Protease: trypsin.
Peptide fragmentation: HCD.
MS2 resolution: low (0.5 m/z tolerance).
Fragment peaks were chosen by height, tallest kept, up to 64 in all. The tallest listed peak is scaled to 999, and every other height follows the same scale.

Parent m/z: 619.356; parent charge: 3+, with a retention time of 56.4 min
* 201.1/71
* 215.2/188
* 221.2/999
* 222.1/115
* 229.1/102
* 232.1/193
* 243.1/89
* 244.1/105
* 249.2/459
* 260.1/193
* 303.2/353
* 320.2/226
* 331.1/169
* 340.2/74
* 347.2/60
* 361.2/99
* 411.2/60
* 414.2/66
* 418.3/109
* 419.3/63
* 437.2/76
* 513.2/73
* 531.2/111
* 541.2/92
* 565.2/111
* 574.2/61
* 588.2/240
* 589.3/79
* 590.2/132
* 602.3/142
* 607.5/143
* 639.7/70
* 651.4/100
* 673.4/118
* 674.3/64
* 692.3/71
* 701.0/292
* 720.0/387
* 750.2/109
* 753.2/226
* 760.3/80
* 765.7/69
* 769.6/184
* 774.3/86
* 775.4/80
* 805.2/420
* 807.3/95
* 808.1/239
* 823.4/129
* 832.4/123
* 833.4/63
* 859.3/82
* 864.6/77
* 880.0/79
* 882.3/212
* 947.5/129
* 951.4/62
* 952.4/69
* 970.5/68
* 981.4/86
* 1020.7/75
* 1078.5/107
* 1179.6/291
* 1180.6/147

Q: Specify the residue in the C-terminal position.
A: K, that is, lysine.

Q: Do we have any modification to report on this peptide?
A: No modifications to list.

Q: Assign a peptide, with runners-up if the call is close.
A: ELDVVREQLTAAIASLK (0.99)

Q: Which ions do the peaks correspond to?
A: 720.0 [b13^2+], 260.1 [y2], 215.2 [a2], 602.3 [y6], 823.4 [b7-H2O], 673.4 [y7], 531.2 [y5], 418.3 [y4], 750.2 [y14^2+], 651.4 [y12^2+], 807.3 [y15^2+], 243.1 [b2], 774.3 [y8], 340.2 [b3-H2O], 513.2 [y5-H2O], 952.4 [b8-NH3], 674.3 [y7 iso1], 951.4 [b8-H2O], 347.2 [y3]

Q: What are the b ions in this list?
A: b2 and b13.

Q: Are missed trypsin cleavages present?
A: Cleavage did not occur after R6; the total is 1.

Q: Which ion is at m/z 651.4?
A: m/z 651.4 = y12^2+; the last 12 residues (REQLTAAIASLK), charge 2+.